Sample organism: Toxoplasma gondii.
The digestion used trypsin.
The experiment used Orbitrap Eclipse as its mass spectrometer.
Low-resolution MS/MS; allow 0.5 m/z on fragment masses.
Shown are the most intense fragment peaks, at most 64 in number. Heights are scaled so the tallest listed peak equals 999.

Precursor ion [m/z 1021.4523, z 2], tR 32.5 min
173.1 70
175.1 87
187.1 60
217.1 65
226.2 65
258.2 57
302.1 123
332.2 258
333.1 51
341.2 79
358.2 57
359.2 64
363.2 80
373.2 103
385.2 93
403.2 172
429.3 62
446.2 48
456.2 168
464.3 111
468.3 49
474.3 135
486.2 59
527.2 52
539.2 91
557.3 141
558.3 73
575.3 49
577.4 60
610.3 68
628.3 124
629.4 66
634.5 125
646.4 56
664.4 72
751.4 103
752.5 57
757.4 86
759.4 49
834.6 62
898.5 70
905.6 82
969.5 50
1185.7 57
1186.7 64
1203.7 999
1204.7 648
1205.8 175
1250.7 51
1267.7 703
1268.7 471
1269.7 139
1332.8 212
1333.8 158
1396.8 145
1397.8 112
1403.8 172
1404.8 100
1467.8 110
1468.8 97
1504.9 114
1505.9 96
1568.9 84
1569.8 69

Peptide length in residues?
Residues: 20.

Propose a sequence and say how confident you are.
TDDAATAEPSNAM(+15.99)SSLTSTR
Certainty: 0.99

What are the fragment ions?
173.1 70 unassigned
175.1 87 y1
187.1 60 unassigned
217.1 65 b2
226.2 65 unassigned
258.2 57 y2-H2O
302.1 123 unassigned
332.2 258 b3
333.1 51 unassigned
341.2 79 unassigned
358.2 57 unassigned
359.2 64 unassigned
363.2 80 y3
373.2 103 unassigned
385.2 93 b4-H2O
403.2 172 b4
429.3 62 unassigned
446.2 48 unassigned
456.2 168 b5-H2O
464.3 111 y4
468.3 49 unassigned
474.3 135 b5
486.2 59 unassigned
527.2 52 unassigned
539.2 91 unassigned
557.3 141 b6-H2O
558.3 73 unassigned
575.3 49 b6
577.4 60 y5
610.3 68 unassigned
628.3 124 b7-H2O
629.4 66 unassigned
634.5 125 y12 2+
646.4 56 unassigned
664.4 72 y6
751.4 103 y7
752.5 57 y7 isotope
757.4 86 b8-H2O
759.4 49 unassigned
834.6 62 unassigned
898.5 70 y8
905.6 82 unassigned
969.5 50 y9
1185.7 57 unassigned
1186.7 64 unassigned
1203.7 999 unassigned
1204.7 648 unassigned
1205.8 175 unassigned
1250.7 51 y12-NH3
1267.7 703 y12
1268.7 471 y12 isotope
1269.7 139 unassigned
1332.8 212 unassigned
1333.8 158 unassigned
1396.8 145 y13
1397.8 112 y13 isotope
1403.8 172 unassigned
1404.8 100 unassigned
1467.8 110 y14
1468.8 97 y14 isotope
1504.9 114 unassigned
1505.9 96 unassigned
1568.9 84 y15
1569.8 69 y15 isotope

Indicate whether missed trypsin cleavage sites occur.
Zero missed sites.